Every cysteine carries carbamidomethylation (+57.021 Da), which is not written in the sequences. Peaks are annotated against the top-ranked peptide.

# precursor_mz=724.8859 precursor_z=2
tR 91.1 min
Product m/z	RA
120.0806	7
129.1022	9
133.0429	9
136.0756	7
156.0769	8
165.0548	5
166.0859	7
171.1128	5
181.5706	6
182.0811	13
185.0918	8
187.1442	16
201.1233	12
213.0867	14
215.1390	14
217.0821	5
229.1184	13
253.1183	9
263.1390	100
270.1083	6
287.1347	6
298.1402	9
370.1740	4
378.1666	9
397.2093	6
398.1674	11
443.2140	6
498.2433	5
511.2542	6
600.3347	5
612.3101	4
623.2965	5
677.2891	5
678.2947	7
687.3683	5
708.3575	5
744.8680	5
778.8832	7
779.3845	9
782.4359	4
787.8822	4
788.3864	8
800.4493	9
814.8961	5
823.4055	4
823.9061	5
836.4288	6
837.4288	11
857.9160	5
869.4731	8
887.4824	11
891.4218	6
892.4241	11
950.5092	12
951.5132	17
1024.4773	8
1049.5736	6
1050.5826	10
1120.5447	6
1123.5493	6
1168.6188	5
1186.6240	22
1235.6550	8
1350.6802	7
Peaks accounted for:
120.0806 imm(F)
166.0859 y1
171.1128 b2
263.1390 y2
378.1666 y3
397.2093 int. IADP
600.3347 b6
687.3683 b7
782.4359 b8-H2O
800.4493 b8
869.4731 b9-H2O
887.4824 b9
1168.6188 b12-H2O
1186.6240 b12
Peptide matches: {"GLEKTASISIADPF": 0.99}
Elemental formula: C65H105N15O22; Calculated mass: 1447.7559 Da; Precursor error: +1.0 ppm; Backbone bonds with an ion: 8 of 13; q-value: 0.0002; Measured neutral mass: 1447.757 Da; Residues whose order the peaks leave open: G1-L2, E3-A6, I10-A11

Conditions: The sample derives from Homo sapiens. Sarkosyl-insoluble, pronase-treated TDP-43 filaments dissolved in HFIP, reduced, alkylated, chymotrypsin-digested, STAGE-tip fractionated; nanoLC C18 (HSS T3) on Orbitrap Eclipse, DDA HCD MS2. The proteins were cleaved with chymotrypsin. The spectra come from Orbitrap Eclipse, and fragmentation was by HCD.